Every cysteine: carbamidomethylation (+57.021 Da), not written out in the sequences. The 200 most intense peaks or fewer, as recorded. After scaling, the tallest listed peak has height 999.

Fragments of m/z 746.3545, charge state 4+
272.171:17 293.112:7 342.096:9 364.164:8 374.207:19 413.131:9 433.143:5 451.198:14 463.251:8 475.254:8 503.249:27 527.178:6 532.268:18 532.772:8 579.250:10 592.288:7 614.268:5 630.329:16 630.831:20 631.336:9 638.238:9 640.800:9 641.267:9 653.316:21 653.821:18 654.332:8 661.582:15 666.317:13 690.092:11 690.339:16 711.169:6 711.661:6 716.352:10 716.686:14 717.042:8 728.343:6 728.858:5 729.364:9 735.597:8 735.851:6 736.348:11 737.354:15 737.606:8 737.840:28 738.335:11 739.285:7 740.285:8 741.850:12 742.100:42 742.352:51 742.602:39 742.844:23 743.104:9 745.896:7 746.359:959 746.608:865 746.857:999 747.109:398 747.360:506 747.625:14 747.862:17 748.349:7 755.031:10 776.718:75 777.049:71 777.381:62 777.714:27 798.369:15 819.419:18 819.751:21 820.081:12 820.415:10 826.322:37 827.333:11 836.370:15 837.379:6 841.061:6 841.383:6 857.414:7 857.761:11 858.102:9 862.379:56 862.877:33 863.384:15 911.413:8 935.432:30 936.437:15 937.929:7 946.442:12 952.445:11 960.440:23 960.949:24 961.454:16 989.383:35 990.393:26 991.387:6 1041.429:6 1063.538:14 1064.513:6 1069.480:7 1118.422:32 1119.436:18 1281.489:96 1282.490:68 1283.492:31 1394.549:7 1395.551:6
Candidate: [Gln->pyro-Glu]-QDDANKPSLRGDEGQEPVKVDEETSQK
Estimated confidence: firm
Modified residues: cyclisation to pyroglutamate on the N-terminus; Calculated mass: 2981.3850 Da; Backbone bonds with an ion: 13 of 26; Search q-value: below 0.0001; Organism: Myxococcus xanthus; Order not fixed by the main ion series: Q1-D3, P7-L9, G11-D12, E13-E16, P17-V18, D21-E22, T24-K27
Peaks accounted for:
  342.10 b_3
  413.13 b_4
  463.25 y_4
  527.18 b_5
  532.27 y_9++
  532.77 y_9++ 13C
  592.29 y_5
  630.33 y_11++
  630.83 y_11++ 13C
  631.34 y_11++ 13C2
  638.24 b_6-NH3
  640.80 b_12++
  716.35 b_20+++
  716.69 b_20+++ 13C
  741.85 parent-H2O++++
  742.10 parent-NH3++++
  742.35 parent-NH3++++ 13C
  742.60 parent-NH3++++ 13C2
  746.36 parent++++
  746.61 parent++++ 13C
  746.86 parent++++ 13C2
  747.11 parent++++ 13C3
  776.72 y_21+++
  777.05 y_21+++ 13C
  777.38 y_21+++ 13C2
  777.71 y_21+++ 13C3
  819.42 y_22+++
  819.75 y_22+++ 13C
  820.08 y_22+++ 13C2
  820.42 y_22+++ 13C3
  836.37 y_7
  837.38 y_7 13C
  857.41 y_23+++
  862.38 b_16++
  862.88 b_16++ 13C
  863.38 b_16++ 13C2
  935.43 y_8
  936.44 y_8 13C
  937.93 y_17++
  952.45 b_9
  960.44 b_18++
  960.95 b_18++ 13C
  961.45 b_18++ 13C2
  1063.54 y_9
Looks chimeric with: PIYEYSCQSCGK/2 at m/z 746.32, with y_3 364.16, b_3 374.21, y_4 451.20, b_4 503.25, b_5 666.32, y_6 739.29, y_7 826.32, y_8 989.38, y_9 1118.42, y_10 1281.49

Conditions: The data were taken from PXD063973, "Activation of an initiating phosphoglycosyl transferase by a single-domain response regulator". The sample was sourced from Myxococcus xanthus DK 1622. Sample details: strain: DK1622 background; material: cells. Protease: trypsin. MS instrument: Orbitrap Exploris 480 | fragmentation: HCD.